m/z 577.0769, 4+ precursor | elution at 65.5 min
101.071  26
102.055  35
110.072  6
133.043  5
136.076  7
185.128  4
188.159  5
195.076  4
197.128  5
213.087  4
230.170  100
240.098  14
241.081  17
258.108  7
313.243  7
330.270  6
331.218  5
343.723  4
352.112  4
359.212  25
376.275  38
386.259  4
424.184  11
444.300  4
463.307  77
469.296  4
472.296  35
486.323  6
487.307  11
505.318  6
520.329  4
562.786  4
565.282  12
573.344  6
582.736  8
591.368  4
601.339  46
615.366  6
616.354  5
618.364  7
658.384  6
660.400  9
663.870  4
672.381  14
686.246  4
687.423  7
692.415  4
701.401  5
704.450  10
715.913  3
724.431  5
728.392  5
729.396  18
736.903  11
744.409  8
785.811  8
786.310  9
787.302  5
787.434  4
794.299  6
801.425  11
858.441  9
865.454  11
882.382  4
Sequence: [+229.1629]-ELEQEQK[+229.1629]EEQLSK[+229.1629], 0.99
Monoisotopic mass: 2304.2781 Da
Error: +0.2 ppm
Share of listed intensity explained: 76%
Backbone bonds with an ion: 12 of 12
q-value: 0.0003
Precursor neutral mass: 2304.278 Da
Peak annotations:
mz,ion
376.275,y1 +K[+229.1629]
463.307,y2 +S
704.450,y4 +QL
660.400,y7 2+ +K[+229.1629]EE
724.431,y8 2+ +Q
359.212,b1 +[+229.1629]-E
472.296,b2 +L
601.339,b3 +E
729.396,b4 +Q
858.441,b5 +E
672.381,b7 2+ +QK[+229.1629]
736.903,b8 2+ +E
801.425,b9 2+ +E
865.454,b10 2+ +Q
687.423,y4-NH3
343.723,y4-H2O 2+
715.913,y8-NH3 2+
663.870,b7-NH3 2+
728.392,b8-NH3 2+
331.218,a1
444.300,a2
573.344,a3
701.401,a4
240.098,internal EQ-H2O
258.108,internal EQ
469.296,internal K[+229.1629]E-H2O
486.323,internal QK[+229.1629]
487.307,internal K[+229.1629]E
615.366,internal EQK[+229.1629]
616.354,internal K[+229.1629]EE
744.409,internal EQK[+229.1629]E
101.071,imm Q
102.055,imm E
230.170,intact tag

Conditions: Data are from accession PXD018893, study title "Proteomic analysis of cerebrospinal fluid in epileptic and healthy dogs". The sample was taken from Canis lupus familiaris. Experimental condition: material: cerebrospinal fluid. Proteolysis was carried out with trypsin. The instrument was Q Exactive Plus.